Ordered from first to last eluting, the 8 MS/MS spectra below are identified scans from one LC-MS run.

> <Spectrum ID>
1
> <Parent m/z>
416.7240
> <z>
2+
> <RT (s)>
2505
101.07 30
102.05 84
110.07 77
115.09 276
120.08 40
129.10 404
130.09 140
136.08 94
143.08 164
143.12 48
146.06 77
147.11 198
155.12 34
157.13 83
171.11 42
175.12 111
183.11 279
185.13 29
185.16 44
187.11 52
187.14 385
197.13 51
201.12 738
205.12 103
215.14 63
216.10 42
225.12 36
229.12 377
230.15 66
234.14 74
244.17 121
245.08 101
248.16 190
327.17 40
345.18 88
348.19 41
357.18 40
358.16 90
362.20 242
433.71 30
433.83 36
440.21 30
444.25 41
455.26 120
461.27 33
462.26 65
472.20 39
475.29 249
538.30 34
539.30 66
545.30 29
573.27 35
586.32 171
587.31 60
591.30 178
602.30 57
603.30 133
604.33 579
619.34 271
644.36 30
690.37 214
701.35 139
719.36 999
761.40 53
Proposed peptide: LDELNTK (99%)
Mass error: -0.4 ppm
Intensity explained: 56%
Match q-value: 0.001
Labelled peaks: imm. E 102.05, y1-H2O 129.10, y1-NH3 130.09, y1 147.11, a2 201.12, internal NT 216.10, b2 229.12, y2-H2O 230.15, internal DE 245.08, y2 248.16, y3-NH3 345.18, internal ELN 357.18, b3 358.16, y3 362.20, internal DELN 472.20, y4 475.29, y5-H2O 586.32, y5 604.33, y6-H2O 701.35, y6 719.36

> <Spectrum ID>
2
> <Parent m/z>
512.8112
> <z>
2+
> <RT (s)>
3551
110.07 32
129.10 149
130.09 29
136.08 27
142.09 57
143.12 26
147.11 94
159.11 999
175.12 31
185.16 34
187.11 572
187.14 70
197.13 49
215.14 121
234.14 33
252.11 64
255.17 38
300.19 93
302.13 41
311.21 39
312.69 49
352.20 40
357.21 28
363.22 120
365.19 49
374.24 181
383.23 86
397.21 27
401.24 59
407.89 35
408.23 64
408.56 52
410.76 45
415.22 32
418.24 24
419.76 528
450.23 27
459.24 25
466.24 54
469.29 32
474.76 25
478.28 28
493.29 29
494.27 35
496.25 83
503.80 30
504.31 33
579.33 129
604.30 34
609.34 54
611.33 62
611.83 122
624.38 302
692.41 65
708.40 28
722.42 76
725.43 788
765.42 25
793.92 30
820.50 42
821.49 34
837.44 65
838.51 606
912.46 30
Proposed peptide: SVITIHNLK (99%)
Mass error: +0.2 ppm
Intensity explained: 80%
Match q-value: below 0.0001
Labelled peaks: imm. H 110.07, y1-H2O 129.10, y1-NH3 130.09, y1 147.11, a2 159.11, b2 187.11, internal IT-CO 187.14, internal IT-H2O 197.13, internal IT 215.14, internal HN 252.11, b3 300.19, y5 2+ 312.69, internal TIH 352.20, y3-NH3 357.21, y6 2+ 363.22, internal IHN 365.19, y3 374.24, b4-H2O 383.23, b4 401.24, y7-H2O 2+ 410.76, y7 2+ 419.76, internal TIHN 466.24, y8 2+ 469.29, internal IHNL 478.28, y4-H2O 493.29, y4-NH3 494.27, p-H2O 2+ 503.80, p-H2O 2+ iso1 504.31, y5 624.38, y6-NH3 708.40, y6 725.43, b7 765.42, y7-H2O 820.50, y7-NH3 821.49, y7 838.51

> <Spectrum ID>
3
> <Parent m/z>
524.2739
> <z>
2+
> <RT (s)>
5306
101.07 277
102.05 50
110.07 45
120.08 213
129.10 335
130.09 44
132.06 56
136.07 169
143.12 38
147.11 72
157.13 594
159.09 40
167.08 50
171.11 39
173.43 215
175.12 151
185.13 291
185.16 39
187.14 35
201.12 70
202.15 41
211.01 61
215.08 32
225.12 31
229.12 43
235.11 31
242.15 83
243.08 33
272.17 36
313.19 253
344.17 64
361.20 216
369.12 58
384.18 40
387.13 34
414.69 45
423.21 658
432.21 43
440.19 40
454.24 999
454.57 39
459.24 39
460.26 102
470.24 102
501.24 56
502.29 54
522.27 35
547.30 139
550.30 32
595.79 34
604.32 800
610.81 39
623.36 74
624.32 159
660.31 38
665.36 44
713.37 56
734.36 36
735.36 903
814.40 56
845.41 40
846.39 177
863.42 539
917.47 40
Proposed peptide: ALQMGSVWR (99%)
Mass error: +0.1 ppm
Intensity explained: 58%
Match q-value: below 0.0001
Labelled peaks: imm. Q 101.07, a2 157.13, imm. W 159.09, y1 175.12, b2 185.13, internal LQ 242.15, b3 313.19, y2-NH3 344.17, y2 361.20, y7-H2O 2+ 423.21, y7 2+ 432.21, y3 460.26, b5 501.24, y4 547.30, y5 604.32, y6 735.36, y7-H2O 845.41, y7-NH3 846.39, y7 863.42

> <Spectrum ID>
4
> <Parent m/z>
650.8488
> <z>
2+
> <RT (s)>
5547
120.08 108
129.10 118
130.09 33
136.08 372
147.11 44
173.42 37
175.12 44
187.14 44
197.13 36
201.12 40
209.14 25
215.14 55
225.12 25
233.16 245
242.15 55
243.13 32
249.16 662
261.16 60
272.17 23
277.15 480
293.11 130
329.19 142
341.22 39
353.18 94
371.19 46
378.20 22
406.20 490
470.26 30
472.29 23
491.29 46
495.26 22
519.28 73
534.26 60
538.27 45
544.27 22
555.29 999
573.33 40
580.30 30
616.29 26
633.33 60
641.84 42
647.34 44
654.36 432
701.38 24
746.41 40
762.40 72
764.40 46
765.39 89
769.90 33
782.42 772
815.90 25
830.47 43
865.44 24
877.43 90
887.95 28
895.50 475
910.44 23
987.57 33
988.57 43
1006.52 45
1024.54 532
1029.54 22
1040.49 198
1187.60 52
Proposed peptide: LYEIQVPEGPR (99%)
Mass error: +0.6 ppm
Intensity explained: 80%
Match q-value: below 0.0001
Labelled peaks: imm. Y 136.08, y1 175.12, internal VP 197.13, internal EI-CO 215.14, internal EI-H2O 225.12, internal IQ 242.15, internal EI 243.13, a2 249.16, y2 272.17, b2 277.15, internal YE 293.11, y3 329.19, internal IQV 341.22, internal EIQ-H2O 353.18, internal EIQ 371.19, a3 378.20, b3 406.20, internal EIQV 470.26, a4 491.29, b4 519.28, internal YEIQ 534.26, y5-NH3 538.27, y5 555.29, p-H2O 2+ 641.84, b5 647.34, y6 654.36, b6 746.41, y7-NH3 765.39, y7 782.42, y8 895.50, y9-H2O 1006.52, y9 1024.54, y10 1187.60

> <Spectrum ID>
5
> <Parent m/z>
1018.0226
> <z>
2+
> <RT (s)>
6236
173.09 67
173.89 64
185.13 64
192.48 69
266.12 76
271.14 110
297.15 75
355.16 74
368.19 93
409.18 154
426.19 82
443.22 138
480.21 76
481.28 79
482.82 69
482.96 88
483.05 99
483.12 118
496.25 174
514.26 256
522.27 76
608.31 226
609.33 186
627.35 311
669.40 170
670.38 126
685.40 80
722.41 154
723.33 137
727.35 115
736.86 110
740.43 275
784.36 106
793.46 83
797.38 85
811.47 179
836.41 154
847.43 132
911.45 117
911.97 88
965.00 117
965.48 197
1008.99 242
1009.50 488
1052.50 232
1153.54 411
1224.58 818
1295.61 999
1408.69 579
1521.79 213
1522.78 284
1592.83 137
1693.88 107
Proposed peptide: AAAQTALLAATSEIDKAC[+58.0055]TK (90%)
Protein match: Small ribosomal subunit protein bS20 (rpsT, A0A3E2VD97)
Protein positions: 45-64
Labelled peaks: internal TA 173.09, internal AL 185.13, internal AAQ 271.14, y3 409.18, b5-NH3 426.19, b5 443.22, y4 480.21, b6-H2O 496.25, b6 514.26, y5 608.31, b7-H2O 609.33, b7 627.35, b8-H2O 722.41, y6 723.33, b8 740.43, b9-H2O 793.46, b9 811.47, y7 836.41, y16 2+ 847.43, y17 2+ 911.45, p-NH3 2+ 1009.50, y9 1052.50, y10 1153.54, y11 1224.58, y12 1295.61, y13 1408.69, y14 1521.79, y14 iso1 1522.78, y15 1592.83, y16 1693.88

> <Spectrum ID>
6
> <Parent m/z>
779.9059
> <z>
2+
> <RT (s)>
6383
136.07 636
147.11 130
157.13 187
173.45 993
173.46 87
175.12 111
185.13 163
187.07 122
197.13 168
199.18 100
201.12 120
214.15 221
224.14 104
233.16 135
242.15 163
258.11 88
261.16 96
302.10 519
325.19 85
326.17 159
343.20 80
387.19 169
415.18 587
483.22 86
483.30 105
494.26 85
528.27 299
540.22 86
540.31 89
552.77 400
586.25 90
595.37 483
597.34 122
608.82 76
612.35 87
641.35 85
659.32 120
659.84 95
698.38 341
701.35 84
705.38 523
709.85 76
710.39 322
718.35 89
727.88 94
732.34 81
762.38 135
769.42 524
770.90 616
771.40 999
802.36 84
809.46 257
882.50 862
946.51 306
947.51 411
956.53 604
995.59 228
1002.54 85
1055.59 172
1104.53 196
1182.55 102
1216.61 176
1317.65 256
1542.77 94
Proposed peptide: QLTC[+58.0055]VFVDHGLLR (90%)
Labelled peaks: y1 175.12, a2 214.15, b2-H2O 224.14, b2 242.15, b3-H2O 325.19, b3-NH3 326.17, b3 343.20, b5-NH3 586.25, y5 595.37, y6 710.39, b6-H2O 732.34, p-H2O 2+ 770.90, p-NH3 2+ 771.40, y7 809.46, y8 956.53, y9 1055.59, y10 1216.61, y11 1317.65

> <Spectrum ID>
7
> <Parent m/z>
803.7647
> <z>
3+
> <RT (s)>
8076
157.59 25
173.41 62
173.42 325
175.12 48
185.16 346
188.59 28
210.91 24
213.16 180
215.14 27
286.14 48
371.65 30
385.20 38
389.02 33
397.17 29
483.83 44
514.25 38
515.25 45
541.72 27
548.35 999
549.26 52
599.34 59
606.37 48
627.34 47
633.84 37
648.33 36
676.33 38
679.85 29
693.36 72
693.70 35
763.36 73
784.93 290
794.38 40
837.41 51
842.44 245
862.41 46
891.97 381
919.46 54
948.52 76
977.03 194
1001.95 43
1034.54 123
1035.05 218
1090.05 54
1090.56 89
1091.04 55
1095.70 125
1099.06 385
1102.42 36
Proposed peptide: LVEDGIVDGWDDPRLVSIAALR (90%)
Mass error: +1.0 ppm
Intensity explained: 73%
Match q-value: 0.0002
Protein match: Glutamine--tRNA ligase (ABID13_004409, A0AA41K6L9)
Protein positions: 286-307
Labelled peaks: y1 175.12, a2 185.16, b2 213.16, internal DGI 286.14, b5 514.25, y10 2+ 548.35, a6 599.34, b6 627.34, y14 2+ 784.93, y15 2+ 842.44, y16 2+ 891.97, y17 2+ 948.52, y18 2+ 977.03, y19 2+ 1034.54, y19 2+ iso1 1035.05, y20-H2O 2+ 1090.05, y20-NH3 2+ 1090.56, y10 1095.70, y20 2+ 1099.06

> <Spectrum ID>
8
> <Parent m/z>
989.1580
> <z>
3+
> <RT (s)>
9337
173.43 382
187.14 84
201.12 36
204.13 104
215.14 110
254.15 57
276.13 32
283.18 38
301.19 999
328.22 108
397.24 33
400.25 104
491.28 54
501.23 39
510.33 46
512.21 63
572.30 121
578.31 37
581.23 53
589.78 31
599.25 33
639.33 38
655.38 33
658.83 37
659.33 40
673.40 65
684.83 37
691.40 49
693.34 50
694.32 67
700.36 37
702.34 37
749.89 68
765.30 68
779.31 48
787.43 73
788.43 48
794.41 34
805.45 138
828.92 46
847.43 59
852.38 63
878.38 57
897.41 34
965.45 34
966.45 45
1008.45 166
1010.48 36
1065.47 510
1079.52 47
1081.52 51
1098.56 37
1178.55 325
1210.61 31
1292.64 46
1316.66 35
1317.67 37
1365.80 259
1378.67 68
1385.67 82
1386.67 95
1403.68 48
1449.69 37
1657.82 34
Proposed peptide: TILYSLNPNDNASIASIIGC[+58.0055]FQGDVPGK (90%)
Protein match: Uronate isomerase (uxaC, C0D8N1)
Protein positions: 345-372
Labelled peaks: a2 187.14, internal SL 201.12, y2 204.13, b2 215.14, internal VPG 254.15, internal FQ 276.13, y3-H2O 283.18, y3 301.19, b3 328.22, y4 400.25, b4 491.28, internal PNDNA 512.21, y6 572.30, b5 578.31, y11 2+ 589.78, b6-H2O 673.40, b6 691.40, y7 700.36, b7-H2O 787.43, b7-NH3 788.43, b7 805.45, y8 847.43, y9 1008.45, y10 1065.47, y11 1178.55, b12 1316.66, b12 iso1 1317.67, y13 1378.67, b13-H2O 1385.67, b13-H2O iso1 1386.67, b13 1403.68, y14 1449.69, b16-NH3 1657.82

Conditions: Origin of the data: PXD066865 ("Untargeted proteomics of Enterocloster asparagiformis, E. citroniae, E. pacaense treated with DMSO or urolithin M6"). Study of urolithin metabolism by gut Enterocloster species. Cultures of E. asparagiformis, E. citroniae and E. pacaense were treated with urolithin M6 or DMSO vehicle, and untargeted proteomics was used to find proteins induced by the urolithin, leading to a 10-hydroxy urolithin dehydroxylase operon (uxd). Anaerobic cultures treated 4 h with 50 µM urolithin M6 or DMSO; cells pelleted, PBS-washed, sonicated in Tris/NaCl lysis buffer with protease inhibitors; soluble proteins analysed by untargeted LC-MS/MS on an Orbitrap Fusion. Sample details: material: cell lysate; treatment: vehicle (DMSO); time: 4 h. Peptides were generated by digestion with trypsin. Instrument = Orbitrap Fusion.